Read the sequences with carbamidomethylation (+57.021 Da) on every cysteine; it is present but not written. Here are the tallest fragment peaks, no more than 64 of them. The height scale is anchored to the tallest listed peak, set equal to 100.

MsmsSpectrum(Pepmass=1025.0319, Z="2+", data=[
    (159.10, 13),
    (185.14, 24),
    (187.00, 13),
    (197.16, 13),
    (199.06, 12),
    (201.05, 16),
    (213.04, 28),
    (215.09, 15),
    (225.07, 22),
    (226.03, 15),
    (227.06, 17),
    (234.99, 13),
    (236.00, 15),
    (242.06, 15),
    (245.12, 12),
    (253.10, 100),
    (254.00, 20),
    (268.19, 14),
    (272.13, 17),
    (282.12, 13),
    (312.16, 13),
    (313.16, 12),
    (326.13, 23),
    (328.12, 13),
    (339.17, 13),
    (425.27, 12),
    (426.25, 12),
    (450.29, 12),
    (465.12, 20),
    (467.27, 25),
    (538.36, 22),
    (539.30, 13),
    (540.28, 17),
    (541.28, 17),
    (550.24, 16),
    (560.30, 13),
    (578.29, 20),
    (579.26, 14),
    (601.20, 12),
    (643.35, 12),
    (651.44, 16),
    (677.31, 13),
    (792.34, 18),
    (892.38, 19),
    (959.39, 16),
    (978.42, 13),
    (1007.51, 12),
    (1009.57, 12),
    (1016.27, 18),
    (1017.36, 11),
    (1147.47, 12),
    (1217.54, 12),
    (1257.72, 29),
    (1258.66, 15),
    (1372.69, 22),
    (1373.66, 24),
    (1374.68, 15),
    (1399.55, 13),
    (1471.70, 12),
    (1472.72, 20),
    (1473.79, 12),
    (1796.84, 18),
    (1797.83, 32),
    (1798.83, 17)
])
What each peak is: 225.07 a2, 234.99 b2-H2O, 253.10 b2, 268.19 y2, 339.17 y3, 450.29 y4-NH3, 465.12 b4, 467.27 y4, 538.36 y5, 550.24 a5, 560.30 b5-H2O, 578.29 b5, 643.35 b11++, 651.44 y6, 677.31 b6, 792.34 b7, 1016.27 prec-H2O++, 1257.72 y11, 1258.66 y11 isotope, 1372.69 y12, 1471.70 y13, 1796.84 y16
Rank 1: DHPDIVDSFMQLLAQALK(+8)
ID confidence: 0.99
Modifications: a heavy SILAC label on K18
Elemental formula: C85[13C]6H145N21[15N]2O28S
Precursor error: +0.0 ppm
Matched intensity: 42%
Stretches of unproven order: D1-H2, P3-D4, S8-Q11, L17-K18

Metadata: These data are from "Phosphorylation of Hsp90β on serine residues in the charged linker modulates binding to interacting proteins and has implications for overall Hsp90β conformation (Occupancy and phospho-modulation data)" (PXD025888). Sampled organism(s): Homo sapiens. MS/MS acquired on Orbitrap Fusion. Expect fragment mass errors of up to 0.5 m/z.